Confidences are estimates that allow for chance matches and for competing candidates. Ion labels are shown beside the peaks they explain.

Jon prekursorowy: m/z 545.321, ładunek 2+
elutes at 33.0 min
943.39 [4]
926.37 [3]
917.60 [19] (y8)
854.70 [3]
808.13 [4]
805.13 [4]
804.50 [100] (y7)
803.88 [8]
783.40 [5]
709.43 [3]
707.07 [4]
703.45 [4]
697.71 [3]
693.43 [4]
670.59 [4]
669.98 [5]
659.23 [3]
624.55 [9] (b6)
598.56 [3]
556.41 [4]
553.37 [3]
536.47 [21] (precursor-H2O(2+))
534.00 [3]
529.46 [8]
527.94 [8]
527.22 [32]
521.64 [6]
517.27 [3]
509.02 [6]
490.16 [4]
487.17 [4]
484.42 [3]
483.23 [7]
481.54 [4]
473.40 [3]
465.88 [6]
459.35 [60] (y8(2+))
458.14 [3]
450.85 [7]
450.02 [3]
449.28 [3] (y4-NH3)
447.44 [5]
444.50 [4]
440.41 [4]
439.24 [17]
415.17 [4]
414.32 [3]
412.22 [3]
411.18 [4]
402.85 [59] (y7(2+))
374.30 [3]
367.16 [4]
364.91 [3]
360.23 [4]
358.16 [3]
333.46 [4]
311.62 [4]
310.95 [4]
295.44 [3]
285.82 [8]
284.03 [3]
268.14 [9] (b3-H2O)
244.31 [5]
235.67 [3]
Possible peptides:
#1 ATLPQLTFAK (very strong, 99%)
Modifications: none
Elemental formula: C51H84N12O14
Monoisotopic mass: 1088.6230 Da
Bond coverage: 3 of 9
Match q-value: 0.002
Cleavage: one end was not made by the enzyme
Order not shown by the fragments: A1-T2, P4-L6, T7-K10

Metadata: Source organism: Lactiplantibacillus plantarum WCFS1. The sample: strain: WCFS1; material: culture supernatant proteins; medium: chemically defined medium; extract: TCA precipitation, SDS-PAGE gel slices; genotype: lgt deletion mutant; fraction: gel slice 1. Cleaved with trypsin. The spectra come from LTQ Orbitrap, and fragmentation was by CID. Fragment m/z values are accurate only to about 0.5.